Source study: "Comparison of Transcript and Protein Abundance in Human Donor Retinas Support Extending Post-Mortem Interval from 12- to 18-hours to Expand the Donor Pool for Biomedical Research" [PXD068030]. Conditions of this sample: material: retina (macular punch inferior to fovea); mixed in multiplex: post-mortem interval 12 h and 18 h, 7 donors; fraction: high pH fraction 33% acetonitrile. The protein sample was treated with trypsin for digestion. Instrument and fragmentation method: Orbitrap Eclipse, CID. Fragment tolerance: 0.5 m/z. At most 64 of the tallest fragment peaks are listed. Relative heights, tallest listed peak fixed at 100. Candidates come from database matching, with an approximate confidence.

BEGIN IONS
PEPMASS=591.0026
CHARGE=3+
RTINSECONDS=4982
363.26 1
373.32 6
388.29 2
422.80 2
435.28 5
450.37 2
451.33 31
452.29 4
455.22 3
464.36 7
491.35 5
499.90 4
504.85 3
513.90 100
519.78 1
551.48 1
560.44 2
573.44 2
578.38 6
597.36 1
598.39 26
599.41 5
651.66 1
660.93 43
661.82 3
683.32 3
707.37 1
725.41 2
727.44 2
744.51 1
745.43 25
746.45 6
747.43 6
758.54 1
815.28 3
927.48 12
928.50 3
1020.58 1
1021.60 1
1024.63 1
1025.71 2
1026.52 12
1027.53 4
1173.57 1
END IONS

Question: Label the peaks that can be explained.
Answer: y1+ +K[TMTpro] (451.33) | y2+ +F (598.39) | y3+ +F (745.43) | y3++ (373.32) | b2+ +[TMTpro]-SV (491.35) | b3+ +S (578.38) | b6+ +FSD (927.48) | b6++ (464.36) | b7+ +V (1026.52) | b7++ (513.90) | b8+ +F (1173.57) | b9++ +F (660.93) | b6-H2O++ (455.22) | b7-H2O++ (504.85) | y1+ isotope (452.29) | y2+ isotope (599.41) | y3+ isotope (746.45) | b6+ isotope (928.50) | b7+ isotope (1027.53)

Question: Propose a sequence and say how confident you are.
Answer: {"[TMTpro]-SVSFSDVFFK[TMTpro]": 0.99}

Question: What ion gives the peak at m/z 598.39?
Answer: m/z 598.39: y2+, the last 2 residues (FK), charge 1+.

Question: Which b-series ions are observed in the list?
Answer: b2, b3, b6, b7, b8 and b9.